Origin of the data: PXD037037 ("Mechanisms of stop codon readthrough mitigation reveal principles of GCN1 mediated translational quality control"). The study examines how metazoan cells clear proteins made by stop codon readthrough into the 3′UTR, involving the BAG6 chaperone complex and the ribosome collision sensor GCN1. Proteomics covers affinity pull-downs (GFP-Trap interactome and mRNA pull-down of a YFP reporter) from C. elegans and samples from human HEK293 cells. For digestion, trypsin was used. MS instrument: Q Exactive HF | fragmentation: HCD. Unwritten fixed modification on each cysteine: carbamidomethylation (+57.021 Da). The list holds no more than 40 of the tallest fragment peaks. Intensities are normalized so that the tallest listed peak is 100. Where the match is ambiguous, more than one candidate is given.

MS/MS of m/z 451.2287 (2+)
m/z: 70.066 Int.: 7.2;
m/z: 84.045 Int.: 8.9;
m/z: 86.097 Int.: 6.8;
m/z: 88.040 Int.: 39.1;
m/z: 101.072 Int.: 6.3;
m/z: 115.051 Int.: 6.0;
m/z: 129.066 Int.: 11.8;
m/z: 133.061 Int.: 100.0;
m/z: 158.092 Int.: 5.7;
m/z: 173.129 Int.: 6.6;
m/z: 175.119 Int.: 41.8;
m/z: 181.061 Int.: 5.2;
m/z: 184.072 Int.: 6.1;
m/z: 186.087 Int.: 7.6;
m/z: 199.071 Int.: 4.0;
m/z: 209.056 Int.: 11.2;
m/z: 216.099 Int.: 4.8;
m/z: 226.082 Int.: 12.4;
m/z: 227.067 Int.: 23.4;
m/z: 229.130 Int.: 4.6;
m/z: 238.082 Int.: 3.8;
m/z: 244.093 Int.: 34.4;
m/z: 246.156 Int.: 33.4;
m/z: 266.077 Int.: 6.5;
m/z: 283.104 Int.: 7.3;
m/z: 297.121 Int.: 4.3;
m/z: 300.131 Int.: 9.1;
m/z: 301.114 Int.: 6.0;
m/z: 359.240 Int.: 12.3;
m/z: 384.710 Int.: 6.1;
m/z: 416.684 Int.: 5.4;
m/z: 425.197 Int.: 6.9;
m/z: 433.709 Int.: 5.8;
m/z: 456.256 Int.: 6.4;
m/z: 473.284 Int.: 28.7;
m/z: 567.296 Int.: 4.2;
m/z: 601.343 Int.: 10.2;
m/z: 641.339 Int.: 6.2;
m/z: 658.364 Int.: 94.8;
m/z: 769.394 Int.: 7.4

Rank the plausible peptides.
  DQGQNLAR: 0.99

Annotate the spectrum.
658.364	y6
175.119	y1
88.040	a1
244.093	b2
246.156	y2
473.284	y4
227.067	b2-NH3
226.082	b2-H2O
359.240	y3
601.343	y5
300.131	internal GQN
84.045	imm(Q-NH3)
186.087	internal QG
769.394	y7-NH3
283.104	b3-H2O
86.097	imm(L/I)
456.256	y4-NH3
101.072	imm(Q)
641.339	y6-NH3
301.114	b3
158.092	y1-NH3
216.099	a2
229.130	y2-NH3

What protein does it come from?
Ras-related protein Rap-1 (rap-1, Q18246, Caenorhabditis elegans), residues 129 to 136.

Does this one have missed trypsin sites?
Zero.

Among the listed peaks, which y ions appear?
y1, y2, y3, y4, y5 and y6.